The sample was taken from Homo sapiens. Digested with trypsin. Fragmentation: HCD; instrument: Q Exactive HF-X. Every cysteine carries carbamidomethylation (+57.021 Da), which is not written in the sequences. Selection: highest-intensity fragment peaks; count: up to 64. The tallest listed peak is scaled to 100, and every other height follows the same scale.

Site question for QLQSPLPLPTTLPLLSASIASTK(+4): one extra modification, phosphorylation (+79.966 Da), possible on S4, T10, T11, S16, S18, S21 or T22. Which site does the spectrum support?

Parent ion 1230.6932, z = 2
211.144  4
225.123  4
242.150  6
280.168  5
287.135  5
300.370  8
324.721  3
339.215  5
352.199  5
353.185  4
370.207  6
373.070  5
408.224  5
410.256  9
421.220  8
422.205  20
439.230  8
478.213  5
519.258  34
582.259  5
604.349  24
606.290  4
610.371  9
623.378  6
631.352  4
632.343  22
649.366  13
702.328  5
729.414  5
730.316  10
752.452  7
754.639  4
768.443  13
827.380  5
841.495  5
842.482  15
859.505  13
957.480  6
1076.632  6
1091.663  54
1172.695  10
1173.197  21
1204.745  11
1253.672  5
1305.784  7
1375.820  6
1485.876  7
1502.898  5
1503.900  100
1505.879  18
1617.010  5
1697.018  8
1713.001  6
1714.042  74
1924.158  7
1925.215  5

A fit to y15 at 1503.900, y17 at 1714.042 and y19 at 1924.158 is obtained with S4 and not with T10. The ion evidence from y13 at 1305.784, y15 at 1503.900 and y17 at 1714.042 matches a modified S4 and not a modification on T11. There is a fit between y11 at 1091.663, y15 at 1503.900 and y17 at 1714.042 and S4, and none between y11 at 1091.663, y15 at 1503.900 and y17 at 1714.042 and S16. Localized to S4: QLQS(ph)PLPLPTTLPLLSASIASTK(+4).

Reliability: 99%
Ions assigned: 211.14 is int(PL); 225.12 is b2-NH3; 242.15 is b2; 339.22 is y3; 352.20 is b3-H2O; 353.19 is b3-NH3; 370.21 is b3; 410.26 is y4; 439.23 is b4-H3PO4; 610.37 is y6; 623.38 is int(PLPTTL); 649.37 is b6-H3PO4; 730.32 is b6-NH3; 752.45 is y15++; 768.44 is y8; 827.38 is b7-NH3; 859.51 is b8-H3PO4; 957.48 is b8; 1091.66 is y11; 1204.75 is y12; 1305.78 is y13; 1485.88 is y15-H2O; 1503.90 is y15; 1697.02 is y17-NH3; 1714.04 is y17; 1924.16 is y19